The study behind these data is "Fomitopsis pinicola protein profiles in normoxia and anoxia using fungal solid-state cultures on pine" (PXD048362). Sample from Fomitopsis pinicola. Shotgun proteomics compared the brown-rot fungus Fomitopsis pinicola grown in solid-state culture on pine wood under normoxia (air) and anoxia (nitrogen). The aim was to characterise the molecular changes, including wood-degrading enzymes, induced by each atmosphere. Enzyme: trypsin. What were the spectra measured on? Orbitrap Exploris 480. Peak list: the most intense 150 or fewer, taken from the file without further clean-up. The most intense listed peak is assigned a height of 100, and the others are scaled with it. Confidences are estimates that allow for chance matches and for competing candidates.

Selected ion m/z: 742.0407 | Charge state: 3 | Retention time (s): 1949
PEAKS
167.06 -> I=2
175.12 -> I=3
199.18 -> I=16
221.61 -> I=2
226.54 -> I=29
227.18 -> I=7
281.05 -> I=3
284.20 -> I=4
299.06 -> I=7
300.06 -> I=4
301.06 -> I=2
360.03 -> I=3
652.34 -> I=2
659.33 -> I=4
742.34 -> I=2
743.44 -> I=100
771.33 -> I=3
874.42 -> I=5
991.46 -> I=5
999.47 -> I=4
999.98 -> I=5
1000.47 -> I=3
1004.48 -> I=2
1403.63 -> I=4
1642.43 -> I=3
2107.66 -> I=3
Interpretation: LLGISTVHGNASAENTNNNAAR
Match confidence: fairly confident
Molecular formula: C90H150N32O34 | Calculated mass: 2223.0992 Da | Precursor error: +0.5 ppm | Share of listed intensity explained: 21% | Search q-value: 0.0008 | Protein match: Inosine/uridine-preferring nucleoside hydrolase (DAEQUDRAFT_108222, A0A165S376) | Position in protein: 31-52 | Measured neutral mass: 2223.100 Da
Peak labels: 175.12 -> y1 | 199.18 -> a2 | 227.18 -> b2 | 284.20 -> b3 | 659.33 -> y6 | 874.42 -> y8 | 999.47 -> y20^2+ | 1403.63 -> y14